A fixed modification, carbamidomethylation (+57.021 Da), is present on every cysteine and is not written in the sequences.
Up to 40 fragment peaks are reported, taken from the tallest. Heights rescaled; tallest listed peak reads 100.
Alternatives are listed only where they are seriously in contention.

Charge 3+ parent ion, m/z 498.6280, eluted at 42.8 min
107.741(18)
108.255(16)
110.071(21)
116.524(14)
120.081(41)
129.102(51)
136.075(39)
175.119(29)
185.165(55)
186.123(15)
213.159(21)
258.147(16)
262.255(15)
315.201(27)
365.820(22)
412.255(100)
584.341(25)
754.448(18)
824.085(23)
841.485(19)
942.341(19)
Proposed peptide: VIAAAQVSGITAPPAK (confidence 90%)
Modifications: none
Molecular formula: C67H116N18O20
Mass error: +0.6 ppm
Backbone bonds with an ion: 6 of 15
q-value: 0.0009
From protein: Probable acetate kinase (ASPBRDRAFT_51827, A0A1L9UX41)
Protein positions: 29-44
Organism: Aspergillus brasiliensis
Residues the ladder does not order: V1-I2, A3-V7, G9-I10, T11-A12, P14-K16
Fragment matches:
412.255,y4
185.165,a2
129.102,y1-18
315.201,y3
584.341,y6
213.159,b2
841.485,y9
754.448,y8
258.147,int. SGI

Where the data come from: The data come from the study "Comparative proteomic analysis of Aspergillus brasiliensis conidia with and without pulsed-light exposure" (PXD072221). The sample was obtained from Aspergillus brasiliensis CBS 101740. Experimental condition: strain: CBS 101740; material: conidia; treatment: untreated control; dose: 0 J/cm2. The protease here was trypsin. The spectra were recorded on Q Exactive HF.